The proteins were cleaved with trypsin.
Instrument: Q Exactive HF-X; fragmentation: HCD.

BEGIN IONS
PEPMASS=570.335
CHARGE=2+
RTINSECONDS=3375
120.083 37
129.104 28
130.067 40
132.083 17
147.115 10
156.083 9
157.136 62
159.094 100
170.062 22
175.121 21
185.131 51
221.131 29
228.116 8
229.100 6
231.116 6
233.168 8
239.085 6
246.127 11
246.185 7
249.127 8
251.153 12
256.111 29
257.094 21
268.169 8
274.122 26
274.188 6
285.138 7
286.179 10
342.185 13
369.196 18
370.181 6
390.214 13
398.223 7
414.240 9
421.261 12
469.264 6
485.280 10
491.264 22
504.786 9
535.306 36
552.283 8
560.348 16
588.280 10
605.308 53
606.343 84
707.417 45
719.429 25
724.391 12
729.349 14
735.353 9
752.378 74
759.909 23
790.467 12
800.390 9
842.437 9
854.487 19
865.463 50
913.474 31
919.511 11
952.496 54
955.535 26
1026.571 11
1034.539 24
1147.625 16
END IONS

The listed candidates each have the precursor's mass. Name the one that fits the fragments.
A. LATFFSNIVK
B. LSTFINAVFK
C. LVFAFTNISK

Option A: LATFFSNIVK.

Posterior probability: 0.99
What each peak is:
120.08 imm(F)
129.10 y1-H2O
147.12 y1
157.14 a2
185.13 b2
246.19 y2
268.17 b3-H2O
286.18 b3
414.24 internal SNIV
469.26 y8-H2O^2
504.79 y9-H2O^2
560.35 y5
707.42 y6
854.49 y7
955.54 y8
1026.57 y9